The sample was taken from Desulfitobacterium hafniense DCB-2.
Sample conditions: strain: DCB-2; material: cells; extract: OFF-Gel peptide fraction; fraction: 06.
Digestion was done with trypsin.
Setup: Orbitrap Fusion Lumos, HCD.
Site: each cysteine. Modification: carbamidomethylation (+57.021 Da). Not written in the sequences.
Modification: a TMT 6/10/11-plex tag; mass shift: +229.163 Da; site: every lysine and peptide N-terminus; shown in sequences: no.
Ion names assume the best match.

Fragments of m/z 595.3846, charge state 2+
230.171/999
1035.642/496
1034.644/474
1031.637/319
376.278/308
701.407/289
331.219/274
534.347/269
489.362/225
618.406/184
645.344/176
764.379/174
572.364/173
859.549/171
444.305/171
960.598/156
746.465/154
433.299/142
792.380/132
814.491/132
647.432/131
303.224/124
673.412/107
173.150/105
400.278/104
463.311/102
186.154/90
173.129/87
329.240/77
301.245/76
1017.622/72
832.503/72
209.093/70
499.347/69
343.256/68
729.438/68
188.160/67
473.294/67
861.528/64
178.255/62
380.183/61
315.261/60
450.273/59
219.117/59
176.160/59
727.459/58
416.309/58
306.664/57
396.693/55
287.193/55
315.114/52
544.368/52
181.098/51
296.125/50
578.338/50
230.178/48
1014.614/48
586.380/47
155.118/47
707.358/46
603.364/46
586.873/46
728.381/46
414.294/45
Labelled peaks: y1 +K at 376.278; y2 +S at 463.311; y3 +D at 578.338; y6 +AVI at 861.528; b1 +V at 329.240; b2 +A at 400.278; b3 +V at 499.347; b5 +ID at 727.459; b6 +S at 814.491; y4-H2O at 673.412; a1 at 301.245; prec-H2O^2 at 586.380; prec-NH3^2 at 586.873; whole tag at 230.171
Putative peptide: VAVIDSK (0.75); VAVLDSK (0.15)
These differ only by I and L, which have the same mass.